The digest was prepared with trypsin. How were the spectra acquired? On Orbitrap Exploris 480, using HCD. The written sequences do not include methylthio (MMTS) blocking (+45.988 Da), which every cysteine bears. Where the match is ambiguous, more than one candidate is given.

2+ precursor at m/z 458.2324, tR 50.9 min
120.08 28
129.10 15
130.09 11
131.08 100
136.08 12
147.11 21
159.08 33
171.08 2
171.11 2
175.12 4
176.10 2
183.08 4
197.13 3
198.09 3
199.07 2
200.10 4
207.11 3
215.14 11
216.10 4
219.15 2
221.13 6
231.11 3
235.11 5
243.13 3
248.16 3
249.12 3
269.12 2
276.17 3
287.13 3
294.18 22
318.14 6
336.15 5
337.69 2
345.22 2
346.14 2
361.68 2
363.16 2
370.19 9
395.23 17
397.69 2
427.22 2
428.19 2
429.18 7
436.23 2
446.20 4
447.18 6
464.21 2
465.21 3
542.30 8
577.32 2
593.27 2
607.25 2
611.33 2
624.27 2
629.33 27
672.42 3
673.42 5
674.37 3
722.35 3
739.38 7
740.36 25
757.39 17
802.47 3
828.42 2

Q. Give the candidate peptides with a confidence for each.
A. SAQSFTFK
Reliability: 0.99
Not ruled out: none

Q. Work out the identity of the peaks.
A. y1 at 147.11 | y2 at 294.18 | y3 at 395.23 | y4 at 542.30 | y5 at 629.33 | y6 at 757.39 | y7 at 828.42 | b2 at 159.08 | b3 at 287.13 | y1-18 at 129.10 | y1-17 at 130.09 | y2-18 at 276.17 | y6-18 at 739.38 | y6-17 at 740.36 | y6-18^2 at 370.19 | b3-18 at 269.12 | a2 at 131.08 | int QS-18 at 198.09 | int AQ at 200.10 | int SF-28 at 207.11 | int QS at 216.10 | int FT-28 at 221.13 | int FT-18 at 231.11 | int SF at 235.11 | int FT at 249.12 | int SFT-18 at 318.14 | int SFT at 336.15 | int QSF at 363.16 | int QSFT at 464.21 | imm F at 120.08

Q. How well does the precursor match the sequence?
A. theoretical_mz=458.2322; error=+0.5 ppm.

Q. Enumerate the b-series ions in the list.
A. b2 and b3.

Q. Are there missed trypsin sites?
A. There are none.

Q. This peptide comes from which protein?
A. Protein kinase domain-containing protein (AXG93_4202s1020, A0A176WFV6), residues 366 to 373 (other genes whose proteins hold it: 1).